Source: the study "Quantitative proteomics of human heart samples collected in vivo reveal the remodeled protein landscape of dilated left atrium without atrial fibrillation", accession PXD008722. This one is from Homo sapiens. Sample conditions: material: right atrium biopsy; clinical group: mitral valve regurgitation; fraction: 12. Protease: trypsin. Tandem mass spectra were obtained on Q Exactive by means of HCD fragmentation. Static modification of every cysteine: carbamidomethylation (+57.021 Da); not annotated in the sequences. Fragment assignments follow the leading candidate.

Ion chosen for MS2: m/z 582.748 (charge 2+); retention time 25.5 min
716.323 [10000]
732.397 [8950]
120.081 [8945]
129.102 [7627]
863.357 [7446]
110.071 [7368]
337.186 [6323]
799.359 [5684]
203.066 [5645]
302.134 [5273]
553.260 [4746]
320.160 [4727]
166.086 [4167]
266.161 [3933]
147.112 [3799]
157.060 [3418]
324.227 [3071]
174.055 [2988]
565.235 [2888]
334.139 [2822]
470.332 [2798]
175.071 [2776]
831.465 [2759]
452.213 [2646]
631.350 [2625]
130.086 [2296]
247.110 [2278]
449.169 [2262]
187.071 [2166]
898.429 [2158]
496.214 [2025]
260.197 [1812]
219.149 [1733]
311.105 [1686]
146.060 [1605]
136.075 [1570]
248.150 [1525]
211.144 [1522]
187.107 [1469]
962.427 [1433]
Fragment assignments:
m/z 129.102: y1-18
m/z 130.086: y1-17
m/z 136.075: imm. Y
m/z 147.112: y1
m/z 175.071: a2
m/z 203.066: b2
m/z 247.110: int VM(+15.99)
m/z 302.134: b3
m/z 311.105: int M(+15.99)Y
m/z 320.160: y2-17
m/z 337.186: y2
m/z 449.169: b4
m/z 452.213: y3
m/z 553.260: y4
m/z 716.323: y5
m/z 799.359: y6-64
m/z 863.357: y6
m/z 898.429: y7-64
m/z 962.427: y7
Proposed peptides:
  SDVM(+15.99)YTDW(+3.99)K: highly likely, 90%
PTMs: oxidation on M4 and oxidation to kynurenine on W8
Chemical formula: C50H73N11O19S
Calculated mass: 1163.4805 Da
Share of listed intensity explained: 53%
Bonds covered: 7 of 8
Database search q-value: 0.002
From protein: Alpha-1-acid glycoprotein 2 (ORM2, P19652)
Position in protein: 171-179
Neutral mass: 1163.481 Da